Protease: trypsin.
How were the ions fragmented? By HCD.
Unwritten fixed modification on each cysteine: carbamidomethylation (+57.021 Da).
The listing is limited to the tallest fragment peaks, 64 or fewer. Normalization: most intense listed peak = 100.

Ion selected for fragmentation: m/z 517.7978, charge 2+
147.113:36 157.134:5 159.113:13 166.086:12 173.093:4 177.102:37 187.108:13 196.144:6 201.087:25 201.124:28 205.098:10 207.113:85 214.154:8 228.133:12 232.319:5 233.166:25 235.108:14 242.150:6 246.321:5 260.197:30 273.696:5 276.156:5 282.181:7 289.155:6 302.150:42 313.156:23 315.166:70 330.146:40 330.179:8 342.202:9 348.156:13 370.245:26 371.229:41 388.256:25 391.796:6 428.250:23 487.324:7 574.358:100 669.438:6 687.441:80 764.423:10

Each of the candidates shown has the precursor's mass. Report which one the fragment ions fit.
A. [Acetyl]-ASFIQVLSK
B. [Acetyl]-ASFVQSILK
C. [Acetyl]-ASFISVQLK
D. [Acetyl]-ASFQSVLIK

Option C: [Acetyl]-ASFISVQLK. b and y ions matched: 5 for A, 5 for B, 8 for C and 5 for D.

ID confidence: very high, 99%
Matched peaks: 147.113 [y1], 159.113 [SV-CO internal], 173.093 [a2], 187.108 [SV internal], 201.087 [b2], 201.124 [IS internal], 207.113 [SF-CO internal], 214.154 [QL-CO internal], 228.133 [VQ internal], 235.108 [SF internal], 242.150 [QL internal], 260.197 [y2], 315.166 [SVQ internal], 330.146 [b3-H2O], 348.156 [b3], 370.245 [y3-H2O], 371.229 [y3-NH3], 388.256 [y3], 428.250 [ISVQ internal], 487.324 [y4], 574.358 [y5], 687.441 [y6]